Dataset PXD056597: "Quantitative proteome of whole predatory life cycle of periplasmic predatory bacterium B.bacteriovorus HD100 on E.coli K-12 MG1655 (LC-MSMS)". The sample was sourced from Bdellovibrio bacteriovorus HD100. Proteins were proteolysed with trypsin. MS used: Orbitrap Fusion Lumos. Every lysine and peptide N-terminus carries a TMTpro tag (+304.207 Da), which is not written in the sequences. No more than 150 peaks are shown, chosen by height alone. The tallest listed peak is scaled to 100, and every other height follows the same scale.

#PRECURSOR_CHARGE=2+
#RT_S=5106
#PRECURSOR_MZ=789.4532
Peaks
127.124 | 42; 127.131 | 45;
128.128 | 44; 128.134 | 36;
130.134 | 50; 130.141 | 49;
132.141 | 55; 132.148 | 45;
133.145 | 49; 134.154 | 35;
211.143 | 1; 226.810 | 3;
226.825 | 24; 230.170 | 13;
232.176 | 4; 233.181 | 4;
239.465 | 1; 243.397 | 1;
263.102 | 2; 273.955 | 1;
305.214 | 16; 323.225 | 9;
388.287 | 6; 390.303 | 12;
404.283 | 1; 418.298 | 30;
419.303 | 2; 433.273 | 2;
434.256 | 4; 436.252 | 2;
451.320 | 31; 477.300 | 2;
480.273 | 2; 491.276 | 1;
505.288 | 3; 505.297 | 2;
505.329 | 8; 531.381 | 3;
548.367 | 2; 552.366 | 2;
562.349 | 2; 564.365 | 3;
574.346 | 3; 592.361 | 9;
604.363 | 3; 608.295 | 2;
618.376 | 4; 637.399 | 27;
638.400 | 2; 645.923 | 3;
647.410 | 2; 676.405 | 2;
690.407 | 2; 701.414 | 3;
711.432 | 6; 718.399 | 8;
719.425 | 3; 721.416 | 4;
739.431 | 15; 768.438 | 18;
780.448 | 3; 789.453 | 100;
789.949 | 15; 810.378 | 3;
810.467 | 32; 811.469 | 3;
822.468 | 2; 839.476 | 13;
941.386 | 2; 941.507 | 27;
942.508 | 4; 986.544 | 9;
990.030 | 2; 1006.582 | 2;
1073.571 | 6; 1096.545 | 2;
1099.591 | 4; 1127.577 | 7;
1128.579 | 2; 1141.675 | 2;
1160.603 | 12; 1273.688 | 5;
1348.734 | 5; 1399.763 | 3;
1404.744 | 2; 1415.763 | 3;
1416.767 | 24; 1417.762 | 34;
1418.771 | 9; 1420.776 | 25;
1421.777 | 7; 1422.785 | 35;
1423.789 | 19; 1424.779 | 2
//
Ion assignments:
* 451.32 = y1
* 637.40 = y2
* 768.44 = y3
* 839.48 = y4
* 986.54 = y5
* 1073.57 = y6
* 1160.60 = y7
* 418.30 = b1
* 505.33 = b2
* 592.36 = b3
* 739.43 = b4
* 810.47 = b5
* 941.51 = b6
* 1127.58 = b7
* 574.35 = b3-H2O
* 721.42 = b4-H2O
* 390.30 = a1
* 564.37 = a3
* 711.43 = a4
* 1099.59 = a7
* 780.45 = parent-H2O^2+
* 789.45 = parent^2+
* 305.21 = cleaved tag
* 127.12 = reporter
* 127.13 = reporter
* 128.13 = reporter
* 128.13 = reporter
* 130.13 = reporter
* 130.14 = reporter
* 132.14 = reporter
* 132.15 = reporter
* 133.15 = reporter
* 134.15 = reporter
* 419.30 = b1 13C
* 638.40 = y2 13C
* 789.95 = parent^2+ 13C
* 811.47 = b5 13C
* 942.51 = b6 13C
* 1128.58 = b7 13C
Candidates, best first:
1) LSSFAMWK (prob. 0.65)
2) ISSFAMWK (prob. 0.35)